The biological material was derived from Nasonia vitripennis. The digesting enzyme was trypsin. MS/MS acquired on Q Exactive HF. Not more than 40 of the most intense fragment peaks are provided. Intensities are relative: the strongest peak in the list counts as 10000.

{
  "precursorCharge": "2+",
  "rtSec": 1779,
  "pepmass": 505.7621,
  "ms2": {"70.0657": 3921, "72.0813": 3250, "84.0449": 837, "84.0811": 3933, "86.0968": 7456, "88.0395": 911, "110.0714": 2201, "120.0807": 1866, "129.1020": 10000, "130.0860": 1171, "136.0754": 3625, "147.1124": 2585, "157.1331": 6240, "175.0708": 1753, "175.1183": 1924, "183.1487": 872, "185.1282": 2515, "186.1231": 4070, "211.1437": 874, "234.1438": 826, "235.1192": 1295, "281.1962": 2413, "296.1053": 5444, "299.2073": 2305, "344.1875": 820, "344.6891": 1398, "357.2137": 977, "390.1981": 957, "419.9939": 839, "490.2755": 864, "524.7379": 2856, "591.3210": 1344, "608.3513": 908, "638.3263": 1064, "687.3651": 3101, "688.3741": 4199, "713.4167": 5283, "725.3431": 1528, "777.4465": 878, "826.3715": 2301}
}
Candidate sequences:
1. ALTSFQESK | 0.99
Mods: none | Elemental formula: C44H71N11O16 | Calculated mass: 1009.5080 Da | Precursor error: +1.6 ppm | Bond coverage: 4 of 8 | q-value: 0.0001 | Species: Nasonia vitripennis | Measured neutral mass: 1009.510 Da
Ions assigned: y_1 (147.1124), y_2 (234.1438), y_6 (725.3431), b_2 (185.1282), y_1-H2O (129.1020), y_1-NH3 (130.0860), a_2 (157.1331), immonium E-H2O (84.0449), immonium K-NH3 (84.0811), immonium L/I (86.0968), immonium F (120.0807)